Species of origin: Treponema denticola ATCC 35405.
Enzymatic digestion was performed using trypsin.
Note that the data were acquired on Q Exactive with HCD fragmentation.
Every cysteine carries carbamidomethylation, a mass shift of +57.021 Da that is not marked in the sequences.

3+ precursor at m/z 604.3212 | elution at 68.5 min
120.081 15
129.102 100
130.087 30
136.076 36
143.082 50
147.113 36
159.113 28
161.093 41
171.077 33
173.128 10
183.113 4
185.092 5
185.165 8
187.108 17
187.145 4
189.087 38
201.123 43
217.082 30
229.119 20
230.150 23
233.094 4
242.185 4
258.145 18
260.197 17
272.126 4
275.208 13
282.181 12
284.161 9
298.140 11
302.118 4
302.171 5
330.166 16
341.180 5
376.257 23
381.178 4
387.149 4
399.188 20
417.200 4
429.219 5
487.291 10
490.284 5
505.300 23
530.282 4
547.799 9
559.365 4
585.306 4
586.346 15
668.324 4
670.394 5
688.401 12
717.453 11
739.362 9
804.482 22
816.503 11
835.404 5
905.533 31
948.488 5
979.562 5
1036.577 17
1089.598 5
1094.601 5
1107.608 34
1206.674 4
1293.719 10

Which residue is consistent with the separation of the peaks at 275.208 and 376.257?
For a gap of 101.049, the match is threonine (T), with residue mass 101.048.

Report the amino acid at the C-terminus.
Lysine [K].

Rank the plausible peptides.
STTDISVAMTSLVETKK
How sure: firm

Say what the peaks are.
  129.102 y1-H2O
  130.087 y1-NH3
  147.113 y1
  161.093 a2
  171.077 b2-H2O
  189.087 b2
  258.145 internal SVA
  272.126 b3-H2O
  275.208 y2
  284.161 internal TSL-H2O
  302.171 internal TSL
  330.166 internal TDI
  376.257 y3
  387.149 b4-H2O
  417.200 internal TDIS
  487.291 y4-H2O
  505.300 y4
  717.453 y6
  804.482 y7
  905.533 y8
  1036.577 y9
  1089.598 y10-H2O
  1107.608 y10
  1206.674 y11
  1293.719 y12

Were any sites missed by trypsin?
Total missed: 1 (after K16).

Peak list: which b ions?
b2.

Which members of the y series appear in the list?
y1, y2, y3, y4, y6, y7, y8, y9, y10, y11 and y12.